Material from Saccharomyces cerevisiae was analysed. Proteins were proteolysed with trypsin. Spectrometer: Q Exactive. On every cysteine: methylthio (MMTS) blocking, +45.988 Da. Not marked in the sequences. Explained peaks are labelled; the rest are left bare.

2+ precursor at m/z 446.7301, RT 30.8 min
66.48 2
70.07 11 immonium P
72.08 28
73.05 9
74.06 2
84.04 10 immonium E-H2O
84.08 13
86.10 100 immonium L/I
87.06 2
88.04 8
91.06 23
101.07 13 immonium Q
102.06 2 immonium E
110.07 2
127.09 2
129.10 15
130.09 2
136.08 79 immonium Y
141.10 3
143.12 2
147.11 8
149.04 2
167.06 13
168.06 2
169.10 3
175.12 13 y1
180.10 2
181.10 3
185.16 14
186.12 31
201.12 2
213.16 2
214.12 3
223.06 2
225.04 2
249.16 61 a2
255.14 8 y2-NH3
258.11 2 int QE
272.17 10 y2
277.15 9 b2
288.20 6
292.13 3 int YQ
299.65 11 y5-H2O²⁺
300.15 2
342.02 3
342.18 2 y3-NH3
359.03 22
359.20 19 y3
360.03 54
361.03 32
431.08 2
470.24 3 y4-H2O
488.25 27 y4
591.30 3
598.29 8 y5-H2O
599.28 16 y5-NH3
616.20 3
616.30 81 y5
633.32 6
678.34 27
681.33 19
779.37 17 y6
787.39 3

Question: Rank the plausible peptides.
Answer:
1. LYQESPR [99%]

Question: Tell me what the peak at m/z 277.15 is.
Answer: m/z 277.15, ion b2, the first 2 residues (LY), charge 1+.

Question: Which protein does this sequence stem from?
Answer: Pheromone-regulated membrane protein 5 (PRM5, P40476), residues 211 to 217.

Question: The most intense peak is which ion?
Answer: m/z 86.10 is assigned as immonium L/I, that is, the immonium ion of leucine or isoleucine.

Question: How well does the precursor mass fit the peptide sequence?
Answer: The calculated m/z is 446.7298, so the error is +0.7 ppm.